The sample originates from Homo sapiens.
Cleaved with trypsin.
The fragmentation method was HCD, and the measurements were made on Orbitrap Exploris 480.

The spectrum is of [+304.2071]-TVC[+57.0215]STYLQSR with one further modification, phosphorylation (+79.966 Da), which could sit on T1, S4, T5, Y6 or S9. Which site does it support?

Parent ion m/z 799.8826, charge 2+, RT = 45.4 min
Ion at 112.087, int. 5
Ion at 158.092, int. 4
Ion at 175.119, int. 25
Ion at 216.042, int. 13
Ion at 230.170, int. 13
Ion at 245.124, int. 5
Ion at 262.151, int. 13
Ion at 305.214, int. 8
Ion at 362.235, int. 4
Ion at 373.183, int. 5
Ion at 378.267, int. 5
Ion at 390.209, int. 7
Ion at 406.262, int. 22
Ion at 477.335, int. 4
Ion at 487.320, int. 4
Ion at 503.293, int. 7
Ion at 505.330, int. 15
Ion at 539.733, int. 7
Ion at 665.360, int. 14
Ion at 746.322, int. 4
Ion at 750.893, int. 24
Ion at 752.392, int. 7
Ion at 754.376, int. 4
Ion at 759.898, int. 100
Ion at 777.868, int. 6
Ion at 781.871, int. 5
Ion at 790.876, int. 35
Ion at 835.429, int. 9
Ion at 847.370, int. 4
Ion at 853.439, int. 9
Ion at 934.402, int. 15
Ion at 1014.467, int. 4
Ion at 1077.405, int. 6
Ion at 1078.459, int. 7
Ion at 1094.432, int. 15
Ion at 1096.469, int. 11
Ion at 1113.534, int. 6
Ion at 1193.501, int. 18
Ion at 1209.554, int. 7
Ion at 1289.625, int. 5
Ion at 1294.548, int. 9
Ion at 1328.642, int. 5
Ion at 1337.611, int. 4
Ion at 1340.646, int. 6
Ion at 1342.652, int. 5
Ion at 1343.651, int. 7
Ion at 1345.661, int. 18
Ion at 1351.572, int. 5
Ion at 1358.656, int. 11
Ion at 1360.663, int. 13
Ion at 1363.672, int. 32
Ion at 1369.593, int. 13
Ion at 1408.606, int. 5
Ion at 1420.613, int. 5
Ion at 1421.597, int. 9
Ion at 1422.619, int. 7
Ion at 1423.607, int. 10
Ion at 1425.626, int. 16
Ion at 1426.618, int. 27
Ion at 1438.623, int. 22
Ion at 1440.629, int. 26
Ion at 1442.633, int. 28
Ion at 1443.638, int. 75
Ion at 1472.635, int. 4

When tested against y5 at 746.322 and b5 at 853.439, the placement at Y6 holds and the placement at T5 does not. Evidence: y5 at 746.322, b4 at 752.392 and b5 at 853.439. Fits Y6. Does not fit S4. There is a fit between y2 at 262.151, b6 at 1096.469 and b7 at 1209.554 and Y6, and none between y2 at 262.151, b6 at 1096.469 and b7 at 1209.554 and S9. The modification sits at Y6, so the peptide is [+304.2071]-TVC[+57.0215]STY[+79.9663]LQSR.

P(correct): 99%
Peak assignments: 112.087 (imm. R-NH3) | 158.092 (y1-NH3) | 175.119 (y1) | 216.042 (imm. Y(ph)) | 245.124 (y2-NH3) | 262.151 (y2) | 305.214 (whole tag) | 373.183 (y3-NH3) | 378.267 (a1) | 390.209 (y3) | 406.262 (b1) | 477.335 (a2) | 487.320 (b2-H2O) | 503.293 (y4) | 505.330 (b2) | 665.360 (b3) | 746.322 (y5) | 750.893 (p-H3PO4++) | 752.392 (b4) | 790.876 (p-H2O++) | 835.429 (b5-H2O) | 847.370 (y6) | 853.439 (b5) | 934.402 (y7) | 1077.405 (y8-NH3) | 1078.459 (b6-H2O) | 1094.432 (y8) | 1096.469 (b6) | 1193.501 (y9) | 1209.554 (b7) | 1337.611 (b8)